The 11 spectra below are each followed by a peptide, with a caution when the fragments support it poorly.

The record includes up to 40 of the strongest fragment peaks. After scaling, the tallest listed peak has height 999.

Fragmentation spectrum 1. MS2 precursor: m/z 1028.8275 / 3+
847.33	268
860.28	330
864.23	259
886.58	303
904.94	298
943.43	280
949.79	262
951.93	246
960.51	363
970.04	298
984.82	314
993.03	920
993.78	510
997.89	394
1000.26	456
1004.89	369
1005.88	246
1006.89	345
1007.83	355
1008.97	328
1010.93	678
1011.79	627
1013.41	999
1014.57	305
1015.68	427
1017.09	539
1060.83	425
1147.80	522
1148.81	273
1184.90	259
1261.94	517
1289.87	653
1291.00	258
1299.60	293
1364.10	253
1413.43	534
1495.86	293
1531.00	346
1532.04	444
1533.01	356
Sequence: KLEEWASSQTASSLASFNSGDGDVEEVLK (confidence 90%)
Precursor error: +1.2 ppm
Cleavages seen: 6 of 28
Protein: Uncharacterized protein (SELMODRAFT_122474, D8SQ91)
Organism: Selaginella moellendorffii
Fragment matches:
847.33	268	?
860.28	330	?
864.23	259	?
886.58	303	?
904.94	298	?
943.43	280	?
949.79	262	?
951.93	246	?
960.51	363	?
970.04	298	?
984.82	314	?
993.03	920	?
993.78	510	?
997.89	394	?
1000.26	456	?
1004.89	369	?
1005.88	246	?
1006.89	345	?
1007.83	355	?
1008.97	328	?
1010.93	678	?
1011.79	627	?
1013.41	999	b19++
1014.57	305	?
1015.68	427	?
1017.09	539	?
1060.83	425	y10
1147.80	522	y11
1148.81	273	y11 13C
1184.90	259	?
1261.94	517	y12
1289.87	653	?
1291.00	258	?
1299.60	293	?
1364.10	253	b26++
1413.43	534	b27++
1495.86	293	y14
1531.00	346	?
1532.04	444	?
1533.01	356	?

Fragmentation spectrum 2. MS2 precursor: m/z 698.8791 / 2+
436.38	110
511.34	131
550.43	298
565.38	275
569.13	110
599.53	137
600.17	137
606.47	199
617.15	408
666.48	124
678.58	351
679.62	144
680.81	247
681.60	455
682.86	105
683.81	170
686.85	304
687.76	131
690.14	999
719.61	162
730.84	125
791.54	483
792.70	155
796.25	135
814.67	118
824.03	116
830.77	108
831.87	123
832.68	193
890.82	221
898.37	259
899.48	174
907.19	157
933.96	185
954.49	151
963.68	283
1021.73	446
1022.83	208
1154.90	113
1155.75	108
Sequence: LETYVLIENFR (confidence 99%)
Precursor error: +2.7 ppm
Cleavages seen: 6 of 10
Fragment matches:
436.38	110	y3
511.34	131	?
550.43	298	?
565.38	275	y4
569.13	110	?
599.53	137	?
600.17	137	?
606.47	199	b5
617.15	408	?
666.48	124	?
678.58	351	y5
679.62	144	y5 13C
680.81	247	?
681.60	455	?
682.86	105	?
683.81	170	?
686.85	304	?
687.76	131	?
690.14	999	precursor-H2O++
719.61	162	b6
730.84	125	?
791.54	483	y6
792.70	155	y6 13C
796.25	135	?
814.67	118	b7-H2O
824.03	116	?
830.77	108	?
831.87	123	?
832.68	193	b7
890.82	221	y7
898.37	259	?
899.48	174	?
907.19	157	?
933.96	185	?
954.49	151	?
963.68	283	?
1021.73	446	?
1022.83	208	?
1154.90	113	y9
1155.75	108	?

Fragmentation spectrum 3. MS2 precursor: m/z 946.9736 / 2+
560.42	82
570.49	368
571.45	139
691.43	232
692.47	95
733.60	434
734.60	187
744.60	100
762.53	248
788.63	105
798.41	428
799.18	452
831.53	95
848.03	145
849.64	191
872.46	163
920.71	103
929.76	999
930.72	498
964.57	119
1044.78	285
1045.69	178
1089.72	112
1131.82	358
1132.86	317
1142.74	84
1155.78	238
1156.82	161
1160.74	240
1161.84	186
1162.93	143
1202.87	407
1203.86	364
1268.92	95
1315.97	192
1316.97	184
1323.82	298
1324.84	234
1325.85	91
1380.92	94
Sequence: DVDTFIASDPVYGPQLR (confidence 99%)
Precursor error: +0.6 ppm
Cleavages seen: 8 of 16
Protein: Uncharacterized protein (SELMODRAFT_403366, D8QTY3)
Organism: Selaginella moellendorffii
Fragment matches:
560.42	82	b5-H2O
570.49	368	y5
571.45	139	y5 13C
691.43	232	b6
692.47	95	b6 13C
733.60	434	y6
734.60	187	?
744.60	100	b7-H2O
762.53	248	b7
788.63	105	?
798.41	428	?
799.18	452	?
831.53	95	?
848.03	145	?
849.64	191	b8
872.46	163	?
920.71	103	?
929.76	999	y8
930.72	498	y8 13C
964.57	119	b9
1044.78	285	y9
1045.69	178	y9 13C
1089.72	112	?
1131.82	358	y10
1132.86	317	y10 13C
1142.74	84	b11-H2O
1155.78	238	?
1156.82	161	?
1160.74	240	b11
1161.84	186	b11 13C
1162.93	143	?
1202.87	407	y11
1203.86	364	y11 13C
1268.92	95	?
1315.97	192	y12
1316.97	184	y12 13C
1323.82	298	b12
1324.84	234	b12 13C
1325.85	91	?
1380.92	94	b13

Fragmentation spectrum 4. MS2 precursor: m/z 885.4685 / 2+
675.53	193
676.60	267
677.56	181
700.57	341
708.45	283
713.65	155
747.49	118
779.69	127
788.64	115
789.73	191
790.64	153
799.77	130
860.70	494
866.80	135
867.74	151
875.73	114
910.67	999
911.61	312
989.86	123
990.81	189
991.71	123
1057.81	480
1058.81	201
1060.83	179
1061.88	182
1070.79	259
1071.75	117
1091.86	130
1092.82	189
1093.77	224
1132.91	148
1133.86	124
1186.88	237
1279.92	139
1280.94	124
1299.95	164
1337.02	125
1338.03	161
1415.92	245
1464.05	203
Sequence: IDEILEFPLPGLEER (confidence 90%)
Precursor error: -1.3 ppm
Cleavages seen: 6 of 14
Fragment matches:
675.53	193	?
676.60	267	?
677.56	181	?
700.57	341	y6
708.45	283	?
713.65	155	b6
747.49	118	?
779.69	127	?
788.64	115	?
789.73	191	?
790.64	153	?
799.77	130	?
860.70	494	b7
866.80	135	?
867.74	151	?
875.73	114	?
910.67	999	y8
911.61	312	y8 13C
989.86	123	?
990.81	189	?
991.71	123	?
1057.81	480	y9
1058.81	201	y9 13C
1060.83	179	?
1061.88	182	?
1070.79	259	b9
1071.75	117	b9 13C
1091.86	130	?
1092.82	189	?
1093.77	224	?
1132.91	148	?
1133.86	124	?
1186.88	237	y10
1279.92	139	?
1280.94	124	?
1299.95	164	y11
1337.02	125	?
1338.03	161	b12
1415.92	245	?
1464.05	203	?

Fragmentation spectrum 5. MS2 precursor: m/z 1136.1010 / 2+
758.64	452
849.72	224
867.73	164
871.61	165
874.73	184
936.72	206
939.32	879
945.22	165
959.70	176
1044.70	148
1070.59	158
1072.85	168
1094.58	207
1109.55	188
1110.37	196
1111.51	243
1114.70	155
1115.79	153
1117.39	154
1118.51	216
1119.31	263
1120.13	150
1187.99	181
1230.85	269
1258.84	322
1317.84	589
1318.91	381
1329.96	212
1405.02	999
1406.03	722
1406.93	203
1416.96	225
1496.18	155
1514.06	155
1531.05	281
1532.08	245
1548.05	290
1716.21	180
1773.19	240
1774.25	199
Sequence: LSGLQGPTISPVYSLPDAGDGVK (confidence 90%)
Precursor error: +3.5 ppm
Cleavages seen: 6 of 22
Fragment matches:
758.64	452	y8
849.72	224	b9-H2O
867.73	164	b9
871.61	165	y9
874.73	184	?
936.72	206	b10-H2O
939.32	879	?
945.22	165	?
959.70	176	?
1044.70	148	?
1070.59	158	?
1072.85	168	?
1094.58	207	?
1109.55	188	?
1110.37	196	?
1111.51	243	?
1114.70	155	?
1115.79	153	?
1117.39	154	?
1118.51	216	?
1119.31	263	?
1120.13	150	?
1187.99	181	?
1230.85	269	?
1258.84	322	?
1317.84	589	y13
1318.91	381	y13 13C
1329.96	212	?
1405.02	999	y14
1406.03	722	y14 13C
1406.93	203	?
1416.96	225	?
1496.18	155	b15-H2O
1514.06	155	b15
1531.05	281	?
1532.08	245	?
1548.05	290	?
1716.21	180	y17
1773.19	240	y18
1774.25	199	y18 13C

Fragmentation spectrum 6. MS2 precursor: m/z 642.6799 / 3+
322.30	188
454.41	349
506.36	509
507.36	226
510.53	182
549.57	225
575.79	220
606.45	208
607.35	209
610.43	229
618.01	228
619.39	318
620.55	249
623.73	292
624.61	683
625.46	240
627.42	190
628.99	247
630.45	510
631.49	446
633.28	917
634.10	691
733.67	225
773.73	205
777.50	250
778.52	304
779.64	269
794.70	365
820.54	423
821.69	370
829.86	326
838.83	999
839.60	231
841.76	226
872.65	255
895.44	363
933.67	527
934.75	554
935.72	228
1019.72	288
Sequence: HLTFYELDLGLNHVVR (confidence 99%)
Precursor error: +1.0 ppm
Cleavages seen: 6 of 15
Fragment matches:
322.30	188	?
454.41	349	y8++
506.36	509	?
507.36	226	?
510.53	182	y4 or b8++
549.57	225	?
575.79	220	?
606.45	208	y5-H2O
607.35	209	?
610.43	229	?
618.01	228	?
619.39	318	?
620.55	249	?
623.73	292	?
624.61	683	y5
625.46	240	y5 13C
627.42	190	?
628.99	247	?
630.45	510	?
631.49	446	?
633.28	917	y11++
634.10	691	?
733.67	225	?
773.73	205	?
777.50	250	b13++ or y7-NH3
778.52	304	?
779.64	269	?
794.70	365	y7
820.54	423	?
821.69	370	?
829.86	326	?
838.83	999	y14++
839.60	231	?
841.76	226	?
872.65	255	?
895.44	363	y15++
933.67	527	?
934.75	554	?
935.72	228	?
1019.72	288	b8

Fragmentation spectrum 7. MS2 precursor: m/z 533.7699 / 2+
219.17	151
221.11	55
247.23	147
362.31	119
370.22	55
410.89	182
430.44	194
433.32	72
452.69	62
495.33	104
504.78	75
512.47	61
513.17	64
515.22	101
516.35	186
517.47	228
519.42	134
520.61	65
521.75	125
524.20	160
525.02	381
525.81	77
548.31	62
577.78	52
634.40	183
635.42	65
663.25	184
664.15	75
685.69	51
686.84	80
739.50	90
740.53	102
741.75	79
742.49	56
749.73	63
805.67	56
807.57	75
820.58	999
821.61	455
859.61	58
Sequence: FVWDGSLSR (confidence 99%)
Precursor error: +0.8 ppm
Cleavages seen: 4 of 8
Fragment matches:
219.17	151	a2
221.11	55	?
247.23	147	b2
362.31	119	?
370.22	55	?
410.89	182	y7++
430.44	194	?
433.32	72	b3
452.69	62	?
495.33	104	?
504.78	75	?
512.47	61	?
513.17	64	?
515.22	101	?
516.35	186	?
517.47	228	?
519.42	134	y5
520.61	65	?
521.75	125	?
524.20	160	?
525.02	381	precursor-H2O++
525.81	77	?
548.31	62	b4
577.78	52	?
634.40	183	y6
635.42	65	y6 13C
663.25	184	?
664.15	75	?
685.69	51	?
686.84	80	?
739.50	90	?
740.53	102	?
741.75	79	?
742.49	56	?
749.73	63	?
805.67	56	b7
807.57	75	?
820.58	999	y7
821.61	455	y7 13C
859.61	58	?

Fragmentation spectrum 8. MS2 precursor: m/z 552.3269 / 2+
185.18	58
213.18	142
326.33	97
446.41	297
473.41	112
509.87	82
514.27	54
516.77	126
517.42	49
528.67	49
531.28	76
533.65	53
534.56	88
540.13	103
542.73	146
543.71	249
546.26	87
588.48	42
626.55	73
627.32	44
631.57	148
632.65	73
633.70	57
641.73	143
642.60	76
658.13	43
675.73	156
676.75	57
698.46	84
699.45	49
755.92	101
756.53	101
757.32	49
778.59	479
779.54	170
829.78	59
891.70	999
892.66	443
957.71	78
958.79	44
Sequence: VILFDIQQK (confidence 99%)
Precursor error: +0.5 ppm
Cleavages seen: 6 of 8
Fragment matches:
185.18	58	a2
213.18	142	b2
326.33	97	b3
446.41	297	y7++
473.41	112	b4
509.87	82	?
514.27	54	?
516.77	126	?
517.42	49	?
528.67	49	?
531.28	76	?
533.65	53	?
534.56	88	?
540.13	103	?
542.73	146	?
543.71	249	precursor-H2O++
546.26	87	?
588.48	42	b5
626.55	73	?
627.32	44	?
631.57	148	y5
632.65	73	y5 13C
633.70	57	?
641.73	143	?
642.60	76	?
658.13	43	?
675.73	156	?
676.75	57	?
698.46	84	?
699.45	49	?
755.92	101	?
756.53	101	?
757.32	49	?
778.59	479	y6
779.54	170	y6 13C
829.78	59	b7
891.70	999	y7
892.66	443	y7 13C
957.71	78	b8
958.79	44	b8 13C

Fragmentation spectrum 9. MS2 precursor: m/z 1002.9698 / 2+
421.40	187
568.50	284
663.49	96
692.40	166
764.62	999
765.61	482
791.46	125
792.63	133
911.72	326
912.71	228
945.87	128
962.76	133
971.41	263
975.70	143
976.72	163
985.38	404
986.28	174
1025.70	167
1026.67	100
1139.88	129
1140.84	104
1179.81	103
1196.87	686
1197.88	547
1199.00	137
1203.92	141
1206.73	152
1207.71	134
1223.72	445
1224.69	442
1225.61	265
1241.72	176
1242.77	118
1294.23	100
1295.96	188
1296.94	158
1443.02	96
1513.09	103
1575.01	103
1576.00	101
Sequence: EGNFDM[Oxidation]VGNNFPVFFVR (confidence 99%)
Precursor error: +2.5 ppm
Cleavages seen: 9 of 16
Fragment matches:
421.40	187	y3
568.50	284	y4
663.49	96	?
692.40	166	b6-H2O
764.62	999	y6
765.61	482	y6 13C
791.46	125	b7-H2O
792.63	133	?
911.72	326	y7
912.71	228	y7 13C
945.87	128	?
962.76	133	?
971.41	263	?
975.70	143	?
976.72	163	?
985.38	404	?
986.28	174	?
1025.70	167	y8
1026.67	100	y8 13C
1139.88	129	y9
1140.84	104	y9 13C
1179.81	103	y10-NH3
1196.87	686	y10
1197.88	547	y10 13C
1199.00	137	?
1203.92	141	?
1206.73	152	?
1207.71	134	?
1223.72	445	b11-H2O
1224.69	442	?
1225.61	265	?
1241.72	176	b11
1242.77	118	b11 13C
1294.23	100	?
1295.96	188	y11
1296.94	158	y11 13C
1443.02	96	y12
1513.09	103	?
1575.01	103	?
1576.00	101	?

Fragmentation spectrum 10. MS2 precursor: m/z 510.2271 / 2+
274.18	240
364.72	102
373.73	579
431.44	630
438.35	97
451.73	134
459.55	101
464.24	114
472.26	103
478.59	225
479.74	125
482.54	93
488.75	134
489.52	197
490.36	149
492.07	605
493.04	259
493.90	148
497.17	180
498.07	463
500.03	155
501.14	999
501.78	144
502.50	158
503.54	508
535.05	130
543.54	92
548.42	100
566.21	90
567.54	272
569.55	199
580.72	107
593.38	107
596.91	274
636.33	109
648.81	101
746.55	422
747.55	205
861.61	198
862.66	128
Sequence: SADPTPM[Oxidation]ER (confidence 99%)
Precursor error: +0.7 ppm
Cleavages seen: 4 of 8
Fragment matches:
274.18	240	b3
364.72	102	?
373.73	579	y6++
431.44	630	y7++
438.35	97	?
451.73	134	?
459.55	101	?
464.24	114	?
472.26	103	b5
478.59	225	?
479.74	125	?
482.54	93	?
488.75	134	?
489.52	197	?
490.36	149	?
492.07	605	?
493.04	259	?
493.90	148	?
497.17	180	?
498.07	463	?
500.03	155	?
501.14	999	precursor-H2O++
501.78	144	?
502.50	158	?
503.54	508	?
535.05	130	?
543.54	92	?
548.42	100	y4
566.21	90	?
567.54	272	?
569.55	199	b6
580.72	107	?
593.38	107	?
596.91	274	?
636.33	109	?
648.81	101	?
746.55	422	y6
747.55	205	y6 13C
861.61	198	y7
862.66	128	y7 13C

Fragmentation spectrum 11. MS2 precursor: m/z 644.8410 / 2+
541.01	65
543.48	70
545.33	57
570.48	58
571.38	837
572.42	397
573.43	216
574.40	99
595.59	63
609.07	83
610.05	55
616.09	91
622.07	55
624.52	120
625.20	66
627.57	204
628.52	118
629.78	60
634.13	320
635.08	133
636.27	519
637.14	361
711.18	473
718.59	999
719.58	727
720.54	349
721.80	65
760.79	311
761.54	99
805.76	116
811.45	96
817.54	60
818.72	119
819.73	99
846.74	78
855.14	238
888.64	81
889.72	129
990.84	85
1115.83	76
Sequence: [Gln->pyro-Glu]-QM[Oxidation]VNVPSFLVR (confidence 35%)
Fragment matches:
541.01	65	?
543.48	70	?
545.33	57	?
570.48	58	?
571.38	837	b5
572.42	397	b5 13C
573.43	216	?
574.40	99	?
595.59	63	?
609.07	83	?
610.05	55	?
616.09	91	?
622.07	55	?
624.52	120	?
625.20	66	?
627.57	204	?
628.52	118	?
629.78	60	?
634.13	320	?
635.08	133	?
636.27	519	precursor-H2O++
637.14	361	?
711.18	473	?
718.59	999	y6
719.58	727	?
720.54	349	?
721.80	65	?
760.79	311	?
761.54	99	?
805.76	116	?
811.45	96	?
817.54	60	y7
818.72	119	?
819.73	99	?
846.74	78	?
855.14	238	?
888.64	81	?
889.72	129	?
990.84	85	?
1115.83	76	?

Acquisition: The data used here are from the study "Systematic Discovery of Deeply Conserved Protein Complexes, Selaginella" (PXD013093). Taxonomy: Selaginella moellendorffii. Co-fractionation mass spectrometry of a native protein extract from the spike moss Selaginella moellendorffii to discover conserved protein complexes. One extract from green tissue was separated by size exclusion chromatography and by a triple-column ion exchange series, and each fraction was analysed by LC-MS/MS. Digest: trypsin. The mass spectrometer was Orbitrap Fusion Lumos. Fragment m/z values are accurate only to about 0.5.